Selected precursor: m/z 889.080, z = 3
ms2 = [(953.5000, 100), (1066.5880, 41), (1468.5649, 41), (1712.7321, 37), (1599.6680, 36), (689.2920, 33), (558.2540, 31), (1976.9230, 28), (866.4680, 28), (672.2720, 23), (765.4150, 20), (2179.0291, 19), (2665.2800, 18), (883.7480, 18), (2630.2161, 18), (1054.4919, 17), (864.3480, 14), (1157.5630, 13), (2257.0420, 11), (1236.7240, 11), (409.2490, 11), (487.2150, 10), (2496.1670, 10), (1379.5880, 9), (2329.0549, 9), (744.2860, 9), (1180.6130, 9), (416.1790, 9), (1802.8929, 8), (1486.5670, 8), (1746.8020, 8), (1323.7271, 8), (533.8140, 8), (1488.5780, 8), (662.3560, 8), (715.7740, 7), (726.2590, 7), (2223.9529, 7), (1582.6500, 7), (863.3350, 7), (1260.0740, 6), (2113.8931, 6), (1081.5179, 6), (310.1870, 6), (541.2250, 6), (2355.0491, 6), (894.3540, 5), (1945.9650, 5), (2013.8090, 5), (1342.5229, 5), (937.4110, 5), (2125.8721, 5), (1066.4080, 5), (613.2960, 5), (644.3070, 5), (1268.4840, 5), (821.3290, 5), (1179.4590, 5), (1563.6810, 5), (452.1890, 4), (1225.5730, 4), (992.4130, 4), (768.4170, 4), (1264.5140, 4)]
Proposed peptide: SNVDAAMC(+71.04)SDNYSGLLSTDQIVYK, high, 90%
Modified residues: propionamide on C8 | Calculated monoisotopic mass: 2664.2047 Da | Bond coverage: 13 of 23
Peak identities: 409.2490 [y3], 765.4150 [y6], 866.4680 [y7], 953.5000 [y8], 1066.5880 [y9], 1323.7271 [y12], 662.3560 [y12^2], 1802.8929 [y16], 1976.9230 [y17], 1054.4919 [y18^2], 2179.0291 [y19], 416.1790 [b4], 487.2150 [b5], 558.2540 [b6], 689.2920 [b7], 863.3350 [b8], 1179.4590 [b11], 1342.5229 [b12], 1486.5670 [b14], 1599.6680 [b15], 1712.7321 [b16], 1081.5179 [y19-17^2], 541.2250 [b6-17], 672.2720 [b7-17], 1468.5649 [b14-18], 1582.6500 [b15-17], 2125.8721 [b20-18]

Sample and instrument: The biological source of the sample is Phytophthora nicotianae. Digestion was done with trypsin. Measurements were performed with timsTOF Pro as the instrument.